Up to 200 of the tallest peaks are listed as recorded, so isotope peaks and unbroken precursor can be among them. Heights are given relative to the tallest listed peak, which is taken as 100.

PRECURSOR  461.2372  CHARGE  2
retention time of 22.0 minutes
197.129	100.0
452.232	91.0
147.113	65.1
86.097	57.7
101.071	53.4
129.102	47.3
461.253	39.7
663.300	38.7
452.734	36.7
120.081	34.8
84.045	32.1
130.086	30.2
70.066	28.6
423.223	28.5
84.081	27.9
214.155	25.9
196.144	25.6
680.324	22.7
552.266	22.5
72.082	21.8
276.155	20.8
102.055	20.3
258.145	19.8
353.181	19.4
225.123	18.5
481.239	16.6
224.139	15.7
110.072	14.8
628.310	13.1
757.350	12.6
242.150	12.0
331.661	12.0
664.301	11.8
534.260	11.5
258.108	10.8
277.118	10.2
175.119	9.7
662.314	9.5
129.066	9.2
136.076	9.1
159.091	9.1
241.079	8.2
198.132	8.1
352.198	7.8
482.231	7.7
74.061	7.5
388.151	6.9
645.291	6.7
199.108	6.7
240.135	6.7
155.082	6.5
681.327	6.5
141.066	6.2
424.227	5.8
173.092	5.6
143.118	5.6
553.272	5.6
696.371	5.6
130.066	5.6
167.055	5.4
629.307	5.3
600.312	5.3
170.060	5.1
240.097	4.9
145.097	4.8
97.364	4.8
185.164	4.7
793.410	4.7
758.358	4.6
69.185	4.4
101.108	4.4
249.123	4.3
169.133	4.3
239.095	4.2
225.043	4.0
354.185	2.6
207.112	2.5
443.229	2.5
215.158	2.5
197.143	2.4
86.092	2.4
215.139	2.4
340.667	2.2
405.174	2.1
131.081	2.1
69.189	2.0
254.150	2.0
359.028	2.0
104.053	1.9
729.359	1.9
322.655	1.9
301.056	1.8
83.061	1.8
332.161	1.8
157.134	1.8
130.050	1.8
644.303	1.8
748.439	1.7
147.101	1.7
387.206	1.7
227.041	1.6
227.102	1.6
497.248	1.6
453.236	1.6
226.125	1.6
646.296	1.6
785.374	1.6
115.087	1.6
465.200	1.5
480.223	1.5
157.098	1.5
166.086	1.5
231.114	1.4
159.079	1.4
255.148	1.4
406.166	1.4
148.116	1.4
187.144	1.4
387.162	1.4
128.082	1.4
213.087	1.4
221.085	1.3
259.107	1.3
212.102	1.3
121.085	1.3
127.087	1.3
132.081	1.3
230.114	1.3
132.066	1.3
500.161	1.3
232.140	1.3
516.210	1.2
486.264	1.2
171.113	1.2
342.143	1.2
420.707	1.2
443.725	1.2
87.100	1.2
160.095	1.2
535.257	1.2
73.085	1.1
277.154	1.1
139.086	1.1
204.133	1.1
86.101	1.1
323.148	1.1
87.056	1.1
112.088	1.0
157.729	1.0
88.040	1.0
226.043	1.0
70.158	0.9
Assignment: QLQEFEK
Match confidence: 99%
Mods: none; Formula: C41H64N10O14; Theoretical neutral mass: 920.4603 Da; Explained intensity: 64%; Bond coverage: 6 of 6; Precursor neutral mass: 920.460 Da
Labelled peaks: 452.232 is p-H2O(2+), 147.113 is y1, 86.097 is immonium L/I, 101.071 is a1, 129.102 is y1-H2O, 663.300 is y5-NH3, 452.734 is p-H2O(2+) 13C, 120.081 is immonium F, 84.045 is immonium E-H2O, 130.086 is y1-NH3, 423.223 is y3, 84.081 is immonium K-NH3, 214.155 is a2, 680.324 is y5, 552.266 is y4, 276.155 is y2, 102.055 is immonium E, 258.145 is y2-H2O, 353.181 is b3-NH3, 225.123 is b2-NH3, 481.239 is b4-H2O, 224.139 is b2-H2O, 628.310 is b5-H2O, 757.350 is b6-H2O, 242.150 is b2, 331.661 is y5-H2O(2+), 664.301 is y5-NH3 13C, 534.260 is y4-H2O, 258.108 is int QE, 277.118 is int EF, 662.314 is y5-H2O, 352.198 is b3-H2O, 681.327 is y5 13C, 424.227 is y3 13C, 553.272 is y4 13C, 240.097 is int QE-H2O, 793.410 is y6, 758.358 is b6-H2O 13C, 101.108 is immonium K, 249.123 is int EF-CO, 354.185 is b3-NH3 13C, 215.158 is a2 13C, 340.667 is y5(2+), 405.174 is int QEF, 332.161 is y5-H2O(2+) 13C, 453.236 is p-H2O(2+) 13C2, 226.125 is b2-NH3 13C, 148.116 is y1 13C, 259.107 is int EF-H2O, 121.085 is immonium F 13C, 230.114 is int QE-CO, 87.100 is immonium L/I 13C

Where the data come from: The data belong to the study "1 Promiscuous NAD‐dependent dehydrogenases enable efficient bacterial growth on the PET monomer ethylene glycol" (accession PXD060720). Sample species: Paracoccus denitrificans SD1. Sample conditions: material: cells. Digestion: trypsin. The instrument in this experiment was Orbitrap Exploris 480; ions were fragmented by HCD.